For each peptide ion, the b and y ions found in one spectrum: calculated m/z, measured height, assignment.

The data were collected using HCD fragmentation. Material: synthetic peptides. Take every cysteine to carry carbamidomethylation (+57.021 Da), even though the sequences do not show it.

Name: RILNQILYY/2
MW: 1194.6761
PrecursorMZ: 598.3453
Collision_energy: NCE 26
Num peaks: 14
182.081 25 y1
249.163 4 b4 2+
313.193 9 b5 2+
345.145 40 y2
369.735 21 b6 2+
383.277 1 b3
426.277 14 b7 2+
458.229 2 y3
497.319 1 b4
507.808 3 b8 2+
625.378 20 b5
738.462 40 b6
851.546 100 b7
1014.609 23 b8

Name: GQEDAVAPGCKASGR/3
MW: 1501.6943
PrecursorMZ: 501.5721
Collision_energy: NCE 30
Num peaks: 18
175.119 2 y1
186.087 46 b2
315.130 3 b3
339.671 2 y6 2+
368.182 5 y7 2+
390.210 6 y4
416.708 100 y8 2+
452.227 80 y9 2+
501.761 34 y10 2+
518.305 2 y5
537.280 26 y11 2+
594.793 31 y12 2+
659.314 58 y13 2+
678.335 2 y6
735.357 8 y7
832.409 76 y8
903.447 27 y9
1002.515 2 y10

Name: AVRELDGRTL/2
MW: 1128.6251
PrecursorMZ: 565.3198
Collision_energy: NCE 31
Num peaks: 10
132.102 7 y1
171.113 7 b2
233.150 8 y2
446.272 100 y4
449.249 22 b8 2+
480.267 7 y8 2+
561.299 12 y5
674.383 10 y6
684.367 94 b6
803.426 16 y7

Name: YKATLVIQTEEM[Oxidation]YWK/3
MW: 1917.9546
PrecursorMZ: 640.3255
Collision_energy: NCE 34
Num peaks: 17
147.113 47 y1
292.166 22 b2
322.149 5 y4 2+
333.192 41 y2
338.705 4 b6 2+
363.203 8 b3
464.250 5 b4
496.255 28 y3
577.334 38 b5
643.291 17 y4
676.403 100 b6
772.333 31 y5
789.487 24 b7
901.376 25 y6
1002.424 54 y7
1130.482 15 y8
1243.566 3 y9

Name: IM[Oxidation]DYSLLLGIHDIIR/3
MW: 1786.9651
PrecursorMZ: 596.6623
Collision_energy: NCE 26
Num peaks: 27
175.119 4 y1
261.127 22 b2
288.203 3 y2
327.190 10 y5 2+
376.154 10 b3
383.732 3 y6 2+
401.287 4 y3
412.243 10 y7 2+
468.785 10 y8 2+
516.314 9 y4
525.327 10 y9 2+
539.217 2 b4
581.869 6 y10 2+
625.385 28 y11 2+
653.373 22 y5
706.917 22 y12 2+
739.333 6 b6
764.430 100 y13 2+
766.457 6 y6
823.478 36 y7
837.948 47 y14 2+
852.417 5 b7
936.562 24 y8
1022.523 3 b9
1049.647 7 y9
1162.731 2 y10
1387.693 2 b12